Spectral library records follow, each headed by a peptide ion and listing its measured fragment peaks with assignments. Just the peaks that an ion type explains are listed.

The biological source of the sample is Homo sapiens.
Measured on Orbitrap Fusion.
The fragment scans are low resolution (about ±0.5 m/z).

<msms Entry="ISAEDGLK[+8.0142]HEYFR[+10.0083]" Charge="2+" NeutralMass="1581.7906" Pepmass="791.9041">
<productMz>136.07 173.08 183.07 185.10 201.06 254.08 495.24 534.35 573.18 591.67 624.31 656.49 691.72 735.14 761.36 762.35 897.43 898.35 1067.51 1068.53 1182.47 1183.46 1311.60 1382.63</productMz>
<height>17 22 29 41 27 28 31 59 17 27 38 24 28 57 100 33 61 19 53 25 38 25 18 16</height>
<ann>"imm(Y)" "a2+" "b2-H2O+" "y1+" "b2+" "b3-H2O+" "y3+" "y8++" "b6+" "y9++" "y4+" "y10++" "y11++" "y12++" "y5+" "y5+ M+1" "y6+" "y6+ M+1" "y8+" "y8+ M+1" "y9+" "y9+ M+1" "y10+" "y11+"</ann>
</msms>
Estimated probability: 99%

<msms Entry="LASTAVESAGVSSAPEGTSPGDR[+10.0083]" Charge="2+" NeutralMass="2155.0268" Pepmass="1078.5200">
<productMz>185.09 355.16 426.14 444.14 454.17 455.25 541.17 699.33 887.48 888.38 925.34 926.32 996.35 997.40 1070.25 1083.43 1084.53 1170.44 1171.48 1269.50 1270.46 1326.51 1327.52 1397.54 1398.55 1484.56 1613.62 1614.65 1712.73 1713.61</productMz>
<height>31 20 13 16 53 13 21 26 20 15 89 46 31 14 13 36 16 100 68 23 14 84 62 35 24 37 39 36 21 13</height>
<ann>"y1+ or b2+" "b4-H2O+" "b5-H2O+" "b5+" "y4+" "y4+ M+1" "y5+" "y7+" "b10+" "b10+ M+1" "y9+" "y9+ M+1" "y10+" "y10+ M+1" "parent-NH3++" "y11+" "y11+ M+1" "y12+" "y12+ M+1" "y13+" "y13+ M+1" "y14+" "y14+ M+1" "y15+" "y15+ M+1" "y16+" "y17+" "y17+ M+1" "y18+" "y18+ M+1"</ann>
</msms>
Estimated probability: 99%

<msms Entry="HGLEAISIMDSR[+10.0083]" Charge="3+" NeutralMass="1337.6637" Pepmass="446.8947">
<productMz>167.08 185.08 195.06 219.06 254.14 272.10 290.14 308.13 387.19 437.20 480.20 500.20 508.25 509.24 518.22 519.18 621.34 631.28 690.34 718.27</productMz>
<height>14 34 27 9 14 100 13 14 14 22 17 11 50 15 45 8 9 14 11 33</height>
<ann>"a2+ or y1-H2O+" "y1+" "b2+" "b4++" "y2-H2O+" "y2+" "b3-H2O+" "b3+" "y3+" "b4+" "a5+" "y4-H2O+" "b5+" "b5+ M+1" "y4+" "y4+ M+1" "b6+" "y5+" "b7-H2O+" "y6+"</ann>
</msms>
Estimated probability: 99%